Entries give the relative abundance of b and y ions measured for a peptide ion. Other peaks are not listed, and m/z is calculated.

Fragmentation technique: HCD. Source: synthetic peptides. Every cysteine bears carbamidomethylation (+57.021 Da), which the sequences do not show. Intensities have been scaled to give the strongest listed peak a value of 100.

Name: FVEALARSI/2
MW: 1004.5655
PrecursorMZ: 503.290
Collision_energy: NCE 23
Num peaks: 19
132.102 1 y1
247.144 62 b2
280.182 2 y5++
315.700 1 y6++
375.235 8 y3
376.187 17 b3
380.222 4 y7++
394.227 2 b7++
429.756 4 y8++
437.743 2 b8++
446.272 29 y4
447.224 11 b4
559.356 22 y5
560.308 3 b5
630.393 32 y6
759.436 100 y7
787.446 4 b7
858.504 5 y8
874.478 2 b8

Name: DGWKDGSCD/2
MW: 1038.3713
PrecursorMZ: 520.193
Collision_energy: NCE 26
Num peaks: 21
134.045 44 y1
173.056 19 b2
294.075 58 y2
330.143 1 b6++
341.129 9 y6++
359.135 28 b3
373.659 9 b7++
381.107 7 y3
434.169 25 y7++
438.129 3 y4
453.674 8 b8++
462.679 8 y8++
487.230 3 b4
553.156 13 y5
602.257 7 b5
659.278 10 b6
681.251 100 y6
746.310 41 b7
867.330 23 y7
906.341 14 b8
924.352 3 y8

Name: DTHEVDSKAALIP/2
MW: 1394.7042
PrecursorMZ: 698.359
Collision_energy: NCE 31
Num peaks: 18
116.071 52 y1
229.155 21 y2
354.141 20 b3
456.707 6 b8++
483.183 32 b4
492.225 21 b9++
527.744 61 b10++
582.252 29 b5
584.286 100 b11++
590.322 3 y11++
640.828 30 b12++
697.279 31 b6
784.311 16 b7
912.406 15 b8
983.443 10 b9
1054.480 20 b10
1167.564 30 b11
1280.648 11 b12

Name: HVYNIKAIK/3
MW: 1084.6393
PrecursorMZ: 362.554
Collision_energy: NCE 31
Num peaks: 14
147.113 100 y1
237.135 73 b2
260.197 21 y2
286.710 8 y5++
331.234 50 y3
400.198 27 b3
413.732 32 b7++
425.263 9 y7++
459.329 27 y4
514.241 63 b4
572.413 8 y5
627.325 42 b5
686.456 7 y6
849.519 7 y7

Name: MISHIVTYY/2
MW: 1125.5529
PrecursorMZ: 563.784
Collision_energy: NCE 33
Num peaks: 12
182.081 100 y1
245.132 3 b2
332.164 2 b3
341.191 2 b6++
345.145 23 y2
441.721 3 y7++
446.192 2 y3
469.223 44 b4
582.307 48 b5
681.375 24 b6
782.423 24 b7
945.486 7 b8

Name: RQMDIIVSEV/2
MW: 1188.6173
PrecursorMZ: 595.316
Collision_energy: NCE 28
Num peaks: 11
118.086 9 y1
247.129 6 y2
334.161 15 y3
379.205 8 b6++
428.739 7 b7++
531.234 8 b4
644.318 51 b5
757.403 100 b6
856.471 68 b7
943.503 26 b8
1072.546 16 b9

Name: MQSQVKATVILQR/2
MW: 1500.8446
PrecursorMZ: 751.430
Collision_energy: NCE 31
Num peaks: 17
175.119 46 y1
260.106 54 b2
347.138 13 b3
416.262 13 y3
475.197 10 b4
529.346 11 y4
574.265 18 b5
621.880 49 y11++
628.414 11 y5
685.909 18 y12++
729.462 34 y6
773.397 12 b7
800.499 100 y7
928.594 98 y8
1027.662 50 y9
1155.721 15 y10
1242.753 46 y11